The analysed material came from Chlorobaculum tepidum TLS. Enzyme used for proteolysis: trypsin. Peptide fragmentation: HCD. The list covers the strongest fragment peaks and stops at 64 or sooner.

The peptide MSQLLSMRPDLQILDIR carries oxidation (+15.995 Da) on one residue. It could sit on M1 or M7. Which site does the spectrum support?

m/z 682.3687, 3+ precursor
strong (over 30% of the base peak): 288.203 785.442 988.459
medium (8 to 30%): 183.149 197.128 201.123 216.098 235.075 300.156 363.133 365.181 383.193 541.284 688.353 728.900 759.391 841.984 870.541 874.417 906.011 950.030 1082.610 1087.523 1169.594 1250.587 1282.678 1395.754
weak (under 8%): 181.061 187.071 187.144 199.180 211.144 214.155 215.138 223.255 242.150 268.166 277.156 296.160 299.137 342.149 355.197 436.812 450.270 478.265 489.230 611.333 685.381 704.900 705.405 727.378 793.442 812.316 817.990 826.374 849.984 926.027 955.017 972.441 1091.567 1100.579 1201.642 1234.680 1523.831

Localization to M1 is in line with y12(2+) at 728.900, y13(2+) at 785.442 and y14(2+) at 841.984; localization to M7 is not. The modified site is M1, giving M(+15.99)SQLLSMRPDLQILDIR.

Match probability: 99%
Ions assigned: {"288.203": "y2", "870.541": "y7", "1082.610": "y9", "685.381": "y11(2+)", "728.900": "y12(2+)", "785.442": "y13(2+)", "841.984": "y14(2+)", "906.011": "y15(2+)", "235.075": "b2", "363.133": "b3", "299.137": "b3-64"}